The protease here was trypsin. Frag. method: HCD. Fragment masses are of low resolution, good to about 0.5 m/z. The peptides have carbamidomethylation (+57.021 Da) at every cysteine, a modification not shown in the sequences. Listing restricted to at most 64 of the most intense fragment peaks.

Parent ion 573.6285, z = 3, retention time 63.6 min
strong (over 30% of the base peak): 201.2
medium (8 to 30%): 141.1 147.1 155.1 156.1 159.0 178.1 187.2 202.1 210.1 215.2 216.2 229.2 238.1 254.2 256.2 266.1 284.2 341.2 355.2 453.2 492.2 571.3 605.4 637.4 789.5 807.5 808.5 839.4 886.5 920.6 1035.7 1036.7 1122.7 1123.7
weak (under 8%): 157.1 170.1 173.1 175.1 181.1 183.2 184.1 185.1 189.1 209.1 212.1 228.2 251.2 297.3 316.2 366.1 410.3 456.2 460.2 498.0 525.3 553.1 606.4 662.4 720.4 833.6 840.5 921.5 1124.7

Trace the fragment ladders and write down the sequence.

The precursor is at m/z 573.6285, its charge is 3+, and its neutral mass is 1717.864 Da.

y series (read from the C-terminus; start 19.018, water plus a proton):
y1 147.1: +128.1 = K/Q
y2 284.2: +137.1 = H
y3 355.2: +71.0 = A
y4 492.2: +137.0 = H
y5 605.4: +113.2 = L/I
y6 720.4: +115.0 = D
y7 807.5: +87.1 = S
y8 920.6: +113.1 = L/I
y9 1035.7: +115.1 = D
y10 1122.7: +87.0 = S
End of the y ladder to MH+: 596.2 = a gap of unknown composition

That gives [596.2 Da]SDLSDLHAH(K/Q); these steps do not settle the rest. Leu and Ile weigh the same, so both are written L.

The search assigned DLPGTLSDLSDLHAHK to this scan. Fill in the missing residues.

596.2 = DLPGTL (calculated 596.317)
Total: 1717.864 Da calculated, 1717.864 Da from the precursor.

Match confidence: almost certain, 99%
Explained peaks: 147.1 y1+, 284.2 y2+, 355.2 y3+, 178.1 y3++, 492.2 y4+, 605.4 y5+, 720.4 y6+, 807.5 y7+, 920.6 y8+, 1035.7 y9+, 1122.7 y10+, 229.2 b2+, 789.5 y7-H2O+, 201.2 a2+, 606.4 y5+ M+1, 808.5 y7+ M+1, 921.5 y8+ M+1, 1036.7 y9+ M+1, 1123.7 y10+ M+1